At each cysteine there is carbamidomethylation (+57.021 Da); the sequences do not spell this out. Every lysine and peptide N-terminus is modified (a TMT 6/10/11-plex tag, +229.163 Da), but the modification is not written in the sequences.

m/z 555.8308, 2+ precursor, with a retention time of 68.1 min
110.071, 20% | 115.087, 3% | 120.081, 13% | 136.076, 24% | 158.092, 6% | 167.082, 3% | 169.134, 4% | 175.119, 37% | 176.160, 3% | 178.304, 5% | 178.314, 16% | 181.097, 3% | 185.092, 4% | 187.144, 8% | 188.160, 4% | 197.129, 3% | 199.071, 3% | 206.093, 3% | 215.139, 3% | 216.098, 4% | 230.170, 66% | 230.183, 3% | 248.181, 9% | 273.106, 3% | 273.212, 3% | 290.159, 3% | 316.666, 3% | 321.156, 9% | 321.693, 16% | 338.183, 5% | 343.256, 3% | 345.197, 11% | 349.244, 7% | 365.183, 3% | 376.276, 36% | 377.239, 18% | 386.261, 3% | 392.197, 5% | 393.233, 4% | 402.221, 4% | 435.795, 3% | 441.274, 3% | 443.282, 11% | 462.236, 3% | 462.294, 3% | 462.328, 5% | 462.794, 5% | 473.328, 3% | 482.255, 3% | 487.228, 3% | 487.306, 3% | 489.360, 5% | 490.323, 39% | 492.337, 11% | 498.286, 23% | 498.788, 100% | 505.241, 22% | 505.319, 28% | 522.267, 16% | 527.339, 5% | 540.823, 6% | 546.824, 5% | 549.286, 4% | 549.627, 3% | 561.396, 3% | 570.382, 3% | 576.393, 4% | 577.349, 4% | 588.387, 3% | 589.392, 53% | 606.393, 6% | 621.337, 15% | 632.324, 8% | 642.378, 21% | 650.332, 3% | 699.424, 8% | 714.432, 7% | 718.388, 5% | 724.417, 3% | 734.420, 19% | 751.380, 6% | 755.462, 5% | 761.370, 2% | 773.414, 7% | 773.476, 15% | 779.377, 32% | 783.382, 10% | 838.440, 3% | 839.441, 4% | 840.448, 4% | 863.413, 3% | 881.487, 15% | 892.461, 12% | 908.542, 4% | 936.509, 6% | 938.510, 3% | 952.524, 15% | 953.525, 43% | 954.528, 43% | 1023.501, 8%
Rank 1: FLVPSYR
P(correct): 98%
PTMs: only the fixed ones
Chemical formula: C51[13C]4H84N11[15N]O12
Mass error: +3.1 ppm
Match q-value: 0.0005
Neutral mass: 1109.647 Da
Order not shown by the fragments: P4-S5
Ion assignments:
  120.081 Imm-F
  136.076 Imm-Y
  158.092 y_1-NH3+
  175.119 y_1+
  230.170 cleaved tag
  321.156 y_2-NH3+
  338.183 y_2+
  349.244 a_1+
  377.239 b_1+
  462.328 a_2+
  490.323 b_2+
  505.241 y_4-NH3+
  522.267 y_4+
  546.824 p-H2O++
  561.396 a_3+
  589.392 b_3+
  621.337 y_5+
  734.420 y_6+
  755.462 b_5-H2O+
  773.476 b_5+

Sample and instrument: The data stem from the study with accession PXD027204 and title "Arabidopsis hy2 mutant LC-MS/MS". Species sampled: Arabidopsis thaliana. Proteins were cut into peptides with trypsin. Fragmentation was carried out by HCD, with Orbitrap Fusion Lumos as the instrument.